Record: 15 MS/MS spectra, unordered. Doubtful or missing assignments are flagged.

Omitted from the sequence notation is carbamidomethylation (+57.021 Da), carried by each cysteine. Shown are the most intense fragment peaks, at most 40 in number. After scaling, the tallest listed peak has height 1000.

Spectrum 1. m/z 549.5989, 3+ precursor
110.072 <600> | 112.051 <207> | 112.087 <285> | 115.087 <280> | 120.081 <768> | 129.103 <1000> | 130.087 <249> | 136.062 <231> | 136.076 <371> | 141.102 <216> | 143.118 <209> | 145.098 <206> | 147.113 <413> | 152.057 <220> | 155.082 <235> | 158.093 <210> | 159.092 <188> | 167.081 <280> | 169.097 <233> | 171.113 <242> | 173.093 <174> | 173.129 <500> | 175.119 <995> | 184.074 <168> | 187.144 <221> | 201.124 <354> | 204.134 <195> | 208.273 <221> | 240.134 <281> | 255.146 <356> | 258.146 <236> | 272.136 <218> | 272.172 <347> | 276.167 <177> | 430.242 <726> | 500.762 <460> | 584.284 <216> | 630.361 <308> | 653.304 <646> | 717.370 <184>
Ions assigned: 112.087 Imm-R-NH3, 120.081 Imm-F, 145.098 a2, 155.082 b2-H2O, 158.093 y1-NH3, 173.093 b2, 175.119 y1, 255.146 y2-NH3, 272.172 y2, 430.242 y4, 630.361 y6
Top candidate: ATLTGTFS[Phospho]SASISAPR
Conf.: uncertain
Other possibilities: ATLTGTFSS[Phospho]ASISAPR [outside chance]; ATLTGT[Phospho]FSSASISAPR [outside chance]; ATLT[Phospho]GTFSSASISAPR [outside chance]
The fragments leave the site open.

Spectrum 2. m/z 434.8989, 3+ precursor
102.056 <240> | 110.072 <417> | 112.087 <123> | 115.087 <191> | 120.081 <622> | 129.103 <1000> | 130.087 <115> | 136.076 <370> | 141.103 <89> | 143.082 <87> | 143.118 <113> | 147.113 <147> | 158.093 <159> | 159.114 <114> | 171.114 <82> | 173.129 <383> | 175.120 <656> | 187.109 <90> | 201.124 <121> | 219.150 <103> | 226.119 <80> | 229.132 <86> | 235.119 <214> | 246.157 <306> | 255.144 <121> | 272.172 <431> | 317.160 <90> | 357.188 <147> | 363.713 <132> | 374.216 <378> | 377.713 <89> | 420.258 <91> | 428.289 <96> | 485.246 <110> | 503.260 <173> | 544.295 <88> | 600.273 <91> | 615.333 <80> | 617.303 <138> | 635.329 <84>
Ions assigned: 102.056 Imm-E, 112.087 Imm-R-NH3, 158.093 y1-NH3, 175.120 y1, 229.132 y2-NH3, 246.157 y2, 357.188 y3-NH3, 374.216 y3, 428.289 b4, 485.246 y4-H2O, 503.260 y4, 600.273 y5-NH3, 617.303 y5
Top candidate: KLSVSGNNEQAR
Conf.: secure
Bonds covered: 6 of 11
Order not shown by the fragments: K1-V4, S5-N7

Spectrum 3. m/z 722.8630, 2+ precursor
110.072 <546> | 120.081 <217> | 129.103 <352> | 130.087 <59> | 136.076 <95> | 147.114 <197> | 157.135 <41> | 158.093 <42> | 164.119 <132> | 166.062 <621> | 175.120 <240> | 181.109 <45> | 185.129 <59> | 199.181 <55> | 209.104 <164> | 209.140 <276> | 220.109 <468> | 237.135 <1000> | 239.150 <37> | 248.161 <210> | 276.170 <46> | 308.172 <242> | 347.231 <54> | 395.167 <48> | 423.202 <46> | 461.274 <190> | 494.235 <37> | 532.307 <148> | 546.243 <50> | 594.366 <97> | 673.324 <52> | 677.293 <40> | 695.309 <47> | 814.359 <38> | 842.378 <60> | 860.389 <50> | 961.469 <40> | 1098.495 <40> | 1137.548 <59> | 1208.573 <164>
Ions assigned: 110.072 Imm-H, 120.081 Imm-F, 129.103 y1-H2O, 130.087 y1-NH3, 147.114 y1, 181.109 internal HA-CO, 209.104 internal HA, 209.140 a2, 237.135 b2, 248.161 y2, 308.172 b3, 347.231 y3, 395.167 internal HADA, 423.202 b4, 461.274 y4, 494.235 b5, 532.307 y5, 673.324 y13(2+), 677.293 b7-H2O, 695.309 b7, 842.378 b8, 1098.495 b11, 1137.548 y11, 1208.573 y12
Top candidate: VHADASNFAANVTK
Conf.: secure
Bonds covered: 12 of 13
Order not shown by the fragments: S6-N7

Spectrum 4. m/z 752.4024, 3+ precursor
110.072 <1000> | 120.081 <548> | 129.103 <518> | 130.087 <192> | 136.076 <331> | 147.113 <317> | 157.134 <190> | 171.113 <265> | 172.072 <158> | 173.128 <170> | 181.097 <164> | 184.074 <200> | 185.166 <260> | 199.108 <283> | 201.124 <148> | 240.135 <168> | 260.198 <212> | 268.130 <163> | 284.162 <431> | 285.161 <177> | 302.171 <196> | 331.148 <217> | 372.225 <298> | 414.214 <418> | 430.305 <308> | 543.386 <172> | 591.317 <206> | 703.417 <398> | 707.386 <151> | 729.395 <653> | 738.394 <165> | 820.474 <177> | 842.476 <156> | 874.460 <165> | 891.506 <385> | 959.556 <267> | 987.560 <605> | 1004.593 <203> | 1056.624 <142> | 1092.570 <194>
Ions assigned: 110.072 Imm-H, 129.103 y1-H2O, 130.087 y1-NH3, 136.076 Imm-Y, 147.113 y1, 260.198 y2, 414.214 b3, 430.305 y4, 543.386 y5, 703.417 y6, 738.394 b6, 987.560 y9
Top candidate: IYHPNITNDSLGNICLGLLK
Conf.: probable
Bonds covered: 8 of 19
Order not shown by the fragments: I1-H3, P4-I6, T7-L11, G12-I14, G17-L18

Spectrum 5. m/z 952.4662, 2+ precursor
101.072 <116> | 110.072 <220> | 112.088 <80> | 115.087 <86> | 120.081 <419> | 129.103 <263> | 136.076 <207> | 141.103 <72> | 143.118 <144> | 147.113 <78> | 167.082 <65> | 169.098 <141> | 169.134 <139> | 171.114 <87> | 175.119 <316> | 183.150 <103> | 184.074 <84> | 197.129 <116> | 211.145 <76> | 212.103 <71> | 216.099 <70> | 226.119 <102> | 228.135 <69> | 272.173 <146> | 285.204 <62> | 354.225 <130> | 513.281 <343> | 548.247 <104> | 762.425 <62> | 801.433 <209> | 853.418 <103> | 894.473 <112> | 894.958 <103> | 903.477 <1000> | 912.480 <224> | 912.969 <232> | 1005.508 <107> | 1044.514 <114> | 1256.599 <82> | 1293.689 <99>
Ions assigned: 112.088 Imm-R-NH3, 175.119 y1, 272.173 y2, 285.204 b2, 354.225 b3-H3PO4, 762.425 b7-H3PO4, 801.433 y7, 903.477 p-H3PO4(2+), 1005.508 b10-H3PO4, 1044.514 y10, 1256.599 y12
Top candidate: KRS[Phospho]PVPDGADSPTMLPR
Conf.: probable
Bonds covered: 6 of 16
Order not shown by the fragments: K1-R2, S3-V5, P6-D7, G8-D10, S11-L15

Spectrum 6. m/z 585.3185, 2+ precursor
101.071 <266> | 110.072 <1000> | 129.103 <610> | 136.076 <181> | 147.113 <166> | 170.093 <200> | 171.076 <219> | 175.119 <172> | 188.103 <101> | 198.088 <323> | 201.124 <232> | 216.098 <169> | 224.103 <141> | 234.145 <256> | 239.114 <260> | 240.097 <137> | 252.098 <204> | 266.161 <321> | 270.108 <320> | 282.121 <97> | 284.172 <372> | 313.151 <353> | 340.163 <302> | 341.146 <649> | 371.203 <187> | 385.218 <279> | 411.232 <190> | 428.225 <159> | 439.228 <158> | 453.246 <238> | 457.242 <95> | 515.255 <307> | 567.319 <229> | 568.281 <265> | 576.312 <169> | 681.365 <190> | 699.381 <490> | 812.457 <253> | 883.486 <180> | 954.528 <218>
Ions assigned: 101.071 a1, 110.072 Imm-H, 129.103 y1-H2O, 147.113 y1, 188.103 a2, 198.088 b2-H2O, 216.098 b2, 234.145 y2, 270.108 b3-NH3, 282.121 internal SGH, 340.163 b4-H2O, 341.146 b4-NH3, 371.203 y3, 428.225 y4, 453.246 b5-H2O, 515.255 y5, 567.319 b6-NH3, 568.281 y6-H2O, 576.312 p-H2O(2+), 681.365 y7-H2O, 699.381 y7, 812.457 y8, 883.486 y9, 954.528 y10
Top candidate: QSAALIASGHSK
Conf.: secure
Bonds covered: 9 of 11
Order not shown by the fragments: Q1-S2, I6-A7

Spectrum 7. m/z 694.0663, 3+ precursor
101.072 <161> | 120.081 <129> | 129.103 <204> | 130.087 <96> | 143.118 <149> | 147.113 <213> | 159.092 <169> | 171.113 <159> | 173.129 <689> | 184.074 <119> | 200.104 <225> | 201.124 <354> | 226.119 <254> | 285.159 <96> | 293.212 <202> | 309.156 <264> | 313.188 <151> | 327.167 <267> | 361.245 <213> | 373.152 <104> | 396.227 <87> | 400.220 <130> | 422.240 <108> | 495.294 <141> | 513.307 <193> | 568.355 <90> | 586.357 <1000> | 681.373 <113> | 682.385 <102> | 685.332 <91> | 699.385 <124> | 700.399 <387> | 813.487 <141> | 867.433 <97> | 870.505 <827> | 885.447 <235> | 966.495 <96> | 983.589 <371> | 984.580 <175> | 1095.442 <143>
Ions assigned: 101.072 Imm-Q, 129.103 y1-H2O, 130.087 y1-NH3, 143.118 internal VA-CO, 147.113 y1, 159.092 Imm-W, 171.113 internal VA, 173.129 a2, 200.104 internal AQ, 201.124 b2, 226.119 internal PQ, 309.156 internal PQT-H2O, 313.188 internal AQL, 327.167 internal PQT, 361.245 y3, 373.152 internal WAD, 400.220 b4, 495.294 b5-H2O, 513.307 b5, 586.357 y5, 681.373 b6-H2O, 682.385 y6-H2O, 699.385 b6, 700.399 y6, 813.487 y7, 867.433 b8-H2O, 870.505 y8, 885.447 b8, 983.589 y9
Top candidate: TVAQLWADVILGLNPQTIK
Conf.: secure
Bonds covered: 12 of 18
Order not shown by the fragments: T1-V2, A3-Q4, A7-D8, V9-I10, P15-Q16, T17-I18

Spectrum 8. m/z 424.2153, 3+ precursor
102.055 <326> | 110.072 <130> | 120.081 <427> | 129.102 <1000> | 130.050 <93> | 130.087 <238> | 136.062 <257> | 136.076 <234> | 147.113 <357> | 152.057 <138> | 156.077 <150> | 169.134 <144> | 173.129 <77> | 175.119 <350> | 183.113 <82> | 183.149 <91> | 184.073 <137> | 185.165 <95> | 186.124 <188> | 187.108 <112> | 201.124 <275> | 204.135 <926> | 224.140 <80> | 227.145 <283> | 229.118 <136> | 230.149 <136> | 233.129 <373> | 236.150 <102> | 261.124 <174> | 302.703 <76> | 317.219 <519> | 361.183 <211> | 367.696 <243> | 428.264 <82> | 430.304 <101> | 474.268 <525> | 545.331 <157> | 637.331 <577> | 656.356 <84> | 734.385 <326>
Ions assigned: 102.055 Imm-E, 129.102 y1-H2O, 130.087 y1-NH3, 147.113 y1, 186.124 y2-H2O, 187.108 y2-NH3, 204.135 y2, 230.149 b2, 317.219 y3, 430.304 y4, 545.331 y5
Top candidate: TKS[Phospho]SLEDILGK
Conf.: uncertain
Other possibilities: TKSS[Phospho]LEDILGK [uncertain]
The fragments leave the site open.

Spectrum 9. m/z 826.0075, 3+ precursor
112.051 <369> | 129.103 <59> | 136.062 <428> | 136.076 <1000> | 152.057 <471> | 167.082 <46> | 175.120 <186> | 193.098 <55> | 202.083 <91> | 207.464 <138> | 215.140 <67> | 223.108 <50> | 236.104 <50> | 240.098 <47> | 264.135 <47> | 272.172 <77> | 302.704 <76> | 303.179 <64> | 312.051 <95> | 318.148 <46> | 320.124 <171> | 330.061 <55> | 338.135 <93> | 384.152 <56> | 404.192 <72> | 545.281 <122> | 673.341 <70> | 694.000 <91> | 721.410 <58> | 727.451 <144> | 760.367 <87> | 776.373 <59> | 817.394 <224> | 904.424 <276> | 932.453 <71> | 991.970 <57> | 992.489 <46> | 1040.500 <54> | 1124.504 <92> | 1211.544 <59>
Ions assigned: 136.076 Imm-Y, 175.120 y1, 303.179 y2, 320.124 b3-H2O, 338.135 b3, 545.281 y4, 673.341 y5, 760.367 y6, 817.394 y7, 904.424 y8, 1124.504 y10, 1211.544 y11
Top candidate: SSYASS[Phospho]PPASSYSGYSGSQNQQR
Conf.: uncertain
Other possibilities: SSYAS[Phospho]SPPASSYSGYSGSQNQQR [outside chance]; SSYASSPPASS[Phospho]YSGYSGSQNQQR [outside chance]; SSYASSPPAS[Phospho]SYSGYSGSQNQQR [outside chance]
The fragments leave the site open.

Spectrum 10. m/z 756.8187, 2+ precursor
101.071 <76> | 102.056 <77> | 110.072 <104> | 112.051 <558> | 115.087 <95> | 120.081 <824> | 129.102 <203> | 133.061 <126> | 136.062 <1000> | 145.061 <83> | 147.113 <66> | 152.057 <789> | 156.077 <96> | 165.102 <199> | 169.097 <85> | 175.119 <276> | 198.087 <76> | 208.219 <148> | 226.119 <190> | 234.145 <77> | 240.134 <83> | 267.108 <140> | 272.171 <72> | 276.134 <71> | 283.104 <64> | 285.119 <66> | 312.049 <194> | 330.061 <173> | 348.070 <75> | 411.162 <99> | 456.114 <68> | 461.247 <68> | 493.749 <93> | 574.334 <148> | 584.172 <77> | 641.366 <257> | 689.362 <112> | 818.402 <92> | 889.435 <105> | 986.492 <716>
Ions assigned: 101.071 Imm-Q, 102.056 Imm-E, 145.061 b2, 175.119 y1, 461.247 y4, 493.749 y9(2+), 574.334 y5, 689.362 y6, 818.402 y7, 889.435 y8, 986.492 y9
Top candidate: GSSS[Phospho]QPAEDINTAR
Conf.: uncertain
Other possibilities: GSS[Phospho]SQPAEDINTAR [uncertain]
The fragments leave the site open.

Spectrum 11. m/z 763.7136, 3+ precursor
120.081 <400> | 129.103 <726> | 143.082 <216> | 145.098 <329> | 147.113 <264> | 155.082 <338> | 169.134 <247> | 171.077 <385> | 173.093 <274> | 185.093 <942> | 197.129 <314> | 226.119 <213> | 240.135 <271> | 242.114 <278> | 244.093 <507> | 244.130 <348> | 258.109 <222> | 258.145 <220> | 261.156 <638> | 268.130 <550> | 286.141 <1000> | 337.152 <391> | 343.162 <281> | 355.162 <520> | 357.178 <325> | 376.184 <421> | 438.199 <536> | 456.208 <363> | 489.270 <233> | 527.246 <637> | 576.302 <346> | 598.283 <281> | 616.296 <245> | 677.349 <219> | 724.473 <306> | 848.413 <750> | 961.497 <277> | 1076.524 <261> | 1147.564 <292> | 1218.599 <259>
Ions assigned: 129.103 y1-H2O, 143.082 internal AA, 145.098 internal AT-CO, 147.113 y1, 155.082 internal AT-H2O, 173.093 internal AT, 185.093 b2, 244.093 internal DQ, 244.130 y2-NH3, 258.109 internal AAD, 258.145 a3, 261.156 y2, 268.130 b3-H2O, 286.141 b3, 343.162 internal VDQ, 355.162 b4-H2O, 357.178 internal DQL, 376.184 y3, 456.208 b5-H2O, 489.270 y4, 527.246 b6-H2O, 576.302 y5, 598.283 b7-H2O, 616.296 b7, 677.349 y6, 848.413 y8, 961.497 y9, 1076.524 y10, 1147.564 y11, 1218.599 y12
Top candidate: [Acetyl]-AATSTAAVDQLAADLGNTSLDNK
Conf.: secure
Bonds covered: 14 of 22
Order not shown by the fragments: A1-A2, S4-A7, V8-L11, G16-N17

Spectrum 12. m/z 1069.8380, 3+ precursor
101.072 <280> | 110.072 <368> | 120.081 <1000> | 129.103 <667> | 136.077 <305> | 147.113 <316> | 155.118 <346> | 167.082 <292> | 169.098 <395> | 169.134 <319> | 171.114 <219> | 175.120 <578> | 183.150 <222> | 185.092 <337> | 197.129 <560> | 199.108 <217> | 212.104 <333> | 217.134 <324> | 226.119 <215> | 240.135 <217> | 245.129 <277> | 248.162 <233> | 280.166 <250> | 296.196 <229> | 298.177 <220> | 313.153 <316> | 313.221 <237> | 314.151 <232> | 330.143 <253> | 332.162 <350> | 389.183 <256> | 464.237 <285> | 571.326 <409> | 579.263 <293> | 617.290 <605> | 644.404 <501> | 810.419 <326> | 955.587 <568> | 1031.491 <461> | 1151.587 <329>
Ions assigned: 101.072 Imm-Q, 129.103 y1-H2O, 136.077 Imm-Y, 147.113 y1, 248.162 y2, 464.237 y4, 579.263 y5, 1151.587 y11
Top candidate: GM[Oxidation]TY[Phospho]TIDALLGQNSPTPSISGTTLLDESTK
Conf.: outside chance
Other possibilities: GM[Oxidation]TYTIDALLGQNSPT[Phospho]PSISGTTLLDESTK [outside chance]; GM[Oxidation]TYTIDALLGQNS[Phospho]PTPSISGTTLLDESTK [outside chance]; GM[Oxidation]TYTIDALLGQNSPTPS[Phospho]ISGTTLLDESTK [outside chance]
The fragments leave the site open.

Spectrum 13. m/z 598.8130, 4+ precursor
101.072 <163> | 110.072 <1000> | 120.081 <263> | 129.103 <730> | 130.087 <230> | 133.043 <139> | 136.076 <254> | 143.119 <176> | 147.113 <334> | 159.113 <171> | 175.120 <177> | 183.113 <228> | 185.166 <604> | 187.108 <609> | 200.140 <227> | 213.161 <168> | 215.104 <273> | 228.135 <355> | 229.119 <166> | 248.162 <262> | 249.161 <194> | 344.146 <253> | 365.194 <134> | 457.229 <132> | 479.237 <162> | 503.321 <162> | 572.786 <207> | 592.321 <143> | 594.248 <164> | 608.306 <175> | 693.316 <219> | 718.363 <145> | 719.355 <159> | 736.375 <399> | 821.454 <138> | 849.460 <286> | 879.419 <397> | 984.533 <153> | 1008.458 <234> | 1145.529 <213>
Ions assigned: 101.072 Imm-Q, 110.072 Imm-H, 133.043 Imm-C(cam), 175.120 y1, 185.166 a2, 213.161 b2, 344.146 internal DVE, 457.229 internal LDVE, 594.248 y4, 693.316 y5, 879.419 y7, 1008.458 y8, 1145.529 y9
Top candidate: VLDVELVHTLQHESVVCCVR
Conf.: probable
Bonds covered: 7 of 19
Order not shown by the fragments: V1-L2, D3-Q11, S14-V15, C17-V19

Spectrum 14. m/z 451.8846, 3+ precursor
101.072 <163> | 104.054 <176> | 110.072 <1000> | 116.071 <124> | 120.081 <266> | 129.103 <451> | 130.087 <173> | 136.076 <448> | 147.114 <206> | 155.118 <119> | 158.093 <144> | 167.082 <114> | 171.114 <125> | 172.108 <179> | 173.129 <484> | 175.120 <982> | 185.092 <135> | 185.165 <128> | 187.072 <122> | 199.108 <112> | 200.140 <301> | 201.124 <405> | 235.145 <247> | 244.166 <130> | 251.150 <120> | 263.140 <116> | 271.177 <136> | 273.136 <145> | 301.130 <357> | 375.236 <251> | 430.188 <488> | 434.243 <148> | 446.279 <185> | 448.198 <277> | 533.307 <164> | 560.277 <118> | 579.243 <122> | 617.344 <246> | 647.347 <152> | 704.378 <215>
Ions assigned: 101.072 Imm-Q, 104.054 Imm-M, 110.072 Imm-H, 120.081 Imm-F, 136.076 Imm-Y, 158.093 y1-NH3, 173.129 internal TV-CO, 175.120 y1, 201.124 internal TV, 273.136 a2, 301.130 b2, 375.236 y3, 430.188 b3-H2O, 446.279 y4, 448.198 b3, 533.307 y5, 579.243 b4, 647.347 y6
Top candidate: HYFMQNSATVR
Conf.: secure
Bonds covered: 8 of 10
Order not shown by the fragments: H1-Y2, T9-V10

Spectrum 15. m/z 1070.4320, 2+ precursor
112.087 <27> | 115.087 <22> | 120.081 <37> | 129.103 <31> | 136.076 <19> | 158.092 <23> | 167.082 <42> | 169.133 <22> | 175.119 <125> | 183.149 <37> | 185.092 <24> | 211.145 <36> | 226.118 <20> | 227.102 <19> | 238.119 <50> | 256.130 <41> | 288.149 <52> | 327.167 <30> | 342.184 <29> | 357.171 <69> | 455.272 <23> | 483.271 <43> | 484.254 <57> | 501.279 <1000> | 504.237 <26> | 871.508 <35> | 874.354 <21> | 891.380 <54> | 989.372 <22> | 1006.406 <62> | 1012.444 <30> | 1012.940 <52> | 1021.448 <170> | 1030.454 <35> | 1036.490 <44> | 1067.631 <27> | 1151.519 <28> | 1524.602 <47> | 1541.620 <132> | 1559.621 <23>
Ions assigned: 112.087 Imm-R-NH3, 120.081 Imm-F, 158.092 y1-NH3, 167.082 internal PS-H2O, 175.119 y1, 185.092 internal PS, 238.119 internal PSA-H2O, 256.130 internal PSA, 288.149 b2, 327.167 internal PSAA, 357.171 b3-H3PO4, 483.271 y5-H2O, 484.254 y5-NH3, 501.279 y5, 504.237 b4-H3PO4, 891.380 b8-H3PO4, 1006.406 b9-H3PO4, 1021.448 p-H3PO4(2+), 1036.490 y10, 1151.519 y11, 1541.620 b14-H3PO4
Top candidate: RMS[Phospho]FNTGDDAAMFDPSAAR
Conf.: probable
Bonds covered: 5 of 18
Order not shown by the fragments: R1-M2, S3-D8, A10-D14, P15-A18

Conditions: The sample comes from Neurospora crassa. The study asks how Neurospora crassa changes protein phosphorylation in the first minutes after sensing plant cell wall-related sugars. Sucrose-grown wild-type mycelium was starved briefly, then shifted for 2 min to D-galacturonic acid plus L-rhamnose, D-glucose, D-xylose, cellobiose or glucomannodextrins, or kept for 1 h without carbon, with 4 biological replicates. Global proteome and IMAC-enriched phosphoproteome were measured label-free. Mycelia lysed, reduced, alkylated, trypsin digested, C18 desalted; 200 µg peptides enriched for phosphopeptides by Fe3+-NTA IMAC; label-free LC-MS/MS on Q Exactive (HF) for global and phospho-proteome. enzyme=trypsin.